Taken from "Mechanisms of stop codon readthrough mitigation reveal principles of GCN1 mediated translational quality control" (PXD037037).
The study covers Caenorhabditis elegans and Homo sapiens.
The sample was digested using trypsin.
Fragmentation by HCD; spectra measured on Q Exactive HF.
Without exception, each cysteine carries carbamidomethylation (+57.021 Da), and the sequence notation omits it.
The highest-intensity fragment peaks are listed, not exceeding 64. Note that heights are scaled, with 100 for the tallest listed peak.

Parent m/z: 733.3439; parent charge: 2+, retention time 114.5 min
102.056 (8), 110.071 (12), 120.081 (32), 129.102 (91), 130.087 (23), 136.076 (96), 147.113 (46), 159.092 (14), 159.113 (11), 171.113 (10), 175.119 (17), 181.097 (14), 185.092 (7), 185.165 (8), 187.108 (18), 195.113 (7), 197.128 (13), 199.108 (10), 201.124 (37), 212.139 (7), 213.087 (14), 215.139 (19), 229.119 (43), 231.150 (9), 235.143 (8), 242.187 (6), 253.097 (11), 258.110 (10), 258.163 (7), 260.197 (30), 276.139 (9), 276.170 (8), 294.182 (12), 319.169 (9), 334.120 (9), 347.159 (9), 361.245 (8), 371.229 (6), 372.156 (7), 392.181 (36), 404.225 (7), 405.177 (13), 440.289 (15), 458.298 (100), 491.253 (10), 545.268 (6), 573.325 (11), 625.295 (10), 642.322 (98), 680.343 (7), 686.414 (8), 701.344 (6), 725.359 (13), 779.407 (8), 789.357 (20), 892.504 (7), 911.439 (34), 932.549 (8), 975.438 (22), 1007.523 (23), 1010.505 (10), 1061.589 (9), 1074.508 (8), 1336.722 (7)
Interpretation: DLYVWM(+15.99)PPESGR
Est. probability: 0.99
Close rivals: none
Mods: oxidation on M6; Calculated monoisotopic mass: 1464.6708 Da; Mass error: +1.7 ppm; Share of listed intensity explained: 41%; Bonds covered: 8 of 11; Protein match: Gelsolin-like protein 1 (gsnl-1, Q21253); Species: Caenorhabditis elegans; Order not fixed by the main ion series: D1-L2, P8-E9, S10-G11
Fragment annotation:
102.056 8 Imm-E
110.071 12 ?
120.081 32 ?
129.102 91 ?
130.087 23 ?
136.076 96 Imm-Y
147.113 46 ?
159.092 14 Imm-W
159.113 11 ?
171.113 10 ?
175.119 17 y(1)
181.097 14 ?
185.092 7 ?
185.165 8 ?
187.108 18 ?
195.113 7 ?
197.128 13 ?
199.108 10 ?
201.124 37 a(2)
212.139 7 ?
213.087 14 ?
215.139 19 ?
229.119 43 b(2)
231.150 9 ?
235.143 8 ?
242.187 6 ?
253.097 11 ?
258.110 10 ?
258.163 7 ?
260.197 30 ?
276.139 9 ?
276.170 8 ?
294.182 12 ?
319.169 9 y(3)
334.120 9 ?
347.159 9 ?
361.245 8 ?
371.229 6 ?
372.156 7 ?
392.181 36 b(3)
404.225 7 ?
405.177 13 ?
440.289 15 ?
458.298 100 ?
491.253 10 b(4)
545.268 6 y(5)
573.325 11 ?
625.295 10 y(6)-NH3
642.322 98 y(6)
680.343 7 ?
686.414 8 ?
701.344 6 precursor-CH4SO^2
725.359 13 y(7)-CH4SO
779.407 8 ?
789.357 20 y(7)
892.504 7 ?
911.439 34 y(8)-CH4SO
932.549 8 ?
975.438 22 y(8)
1007.523 23 ?
1010.505 10 y(9)-CH4SO
1061.589 9 ?
1074.508 8 y(9)
1336.722 7 ?
Likely co-fragmented peptide: KFQEFVLDPTLK (2+, m/z 732.91): y(1) 147.113, y(2) 260.197, b(2) 276.170, y(3) 361.245, y(4) 458.298, y(5) 573.325, b(5) 680.343, y(6) 686.414, b(6) 779.407, y(8) 932.549, b(8) 1007.523, y(9) 1061.589, y(11) 1336.722